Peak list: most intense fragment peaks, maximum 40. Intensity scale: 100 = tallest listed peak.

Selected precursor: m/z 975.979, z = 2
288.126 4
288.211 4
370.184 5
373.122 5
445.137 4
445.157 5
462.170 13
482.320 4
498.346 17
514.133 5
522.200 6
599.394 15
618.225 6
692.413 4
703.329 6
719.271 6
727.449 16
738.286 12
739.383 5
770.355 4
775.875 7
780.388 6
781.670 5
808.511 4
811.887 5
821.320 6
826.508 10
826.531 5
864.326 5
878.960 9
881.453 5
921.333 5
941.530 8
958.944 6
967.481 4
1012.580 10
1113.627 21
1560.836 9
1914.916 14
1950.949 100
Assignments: 498.35 (y4); 599.39 (y5 +T); 727.45 (y6 +Q); 826.51 (y7 +V); 941.53 (y8 +D); 1012.58 (y9 +A); 1113.63 (y10 +T); 1560.84 (y15); 462.17 (b4); 808.51 (y7-H2O); 373.12 (b3-H2O); 445.14 (b4-NH3); 618.23 (b6-H2O); 719.27 (b7-H2O); 967.48 (precursor-NH3++); 1950.95 (precursor)
Proposed sequence: NM(+15.99)EASSTTTADVQTPILR
How sure: secure, 99%
Mods: oxidation on M2
Formula: C79H135N23O32S
Monoisotopic mass: 1949.9364 Da
Cleavages seen: 9 of 17
Precursor neutral mass: 1949.943 Da
Order taken from the database: N1-E3, S5-T8, P15-R18

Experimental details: The peptides come from proteins digested with trypsin.